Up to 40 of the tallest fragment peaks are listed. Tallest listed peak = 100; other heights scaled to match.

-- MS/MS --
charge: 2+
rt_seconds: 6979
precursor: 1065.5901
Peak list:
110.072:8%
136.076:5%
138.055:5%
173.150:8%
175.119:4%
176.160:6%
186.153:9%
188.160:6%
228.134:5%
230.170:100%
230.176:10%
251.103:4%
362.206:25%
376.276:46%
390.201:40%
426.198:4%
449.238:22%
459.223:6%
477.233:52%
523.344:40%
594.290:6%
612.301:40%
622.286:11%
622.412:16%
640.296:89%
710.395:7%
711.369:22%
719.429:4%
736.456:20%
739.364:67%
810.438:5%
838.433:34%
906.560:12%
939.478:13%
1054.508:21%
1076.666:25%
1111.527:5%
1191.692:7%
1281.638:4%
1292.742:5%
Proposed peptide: [+229.1629]-C[+57.0215]SYVVTN[+0.9840]GLGINVFK[+229.1629] (confidence 0.99)
Mods: a TMT 6/10/11-plex tag on the N-terminus, carbamidomethylation on C1, deamidation on N7 and a TMT 6/10/11-plex tag on K15
Molecular formula: C91[13C]8H158N20[15N]2O27S
Calculated monoisotopic mass: 2129.1597 Da
Bonds covered: 14 of 14
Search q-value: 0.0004
Organism: Homo sapiens
Observed mass: 2129.166 Da
Order taken from the database: none
Ion assignments:
376.276: y1
523.344: y2
622.412: y3
736.456: y4
906.560: y6
1076.666: y8
1191.692: y9
1292.742: y10
390.201: b1
477.233: b2
640.296: b3
739.364: b4
838.433: b5
939.478: b6
1054.508: b7
1111.527: b8
1281.638: b10
719.429: y4-NH3
459.223: b2-H2O
622.286: b3-H2O
362.206: a1
449.238: a2
612.301: a3
711.369: a4
810.438: a5
228.134: int(IN)
251.103: int(SY)
136.076: immonium Y
230.170: cleaved tag

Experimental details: Sample: Homo sapiens. Sample details: run type: fraction series; material: cells; fraction: 7. The protease used was trypsin. Spectra were recorded on Q Exactive HF using HCD fragmentation.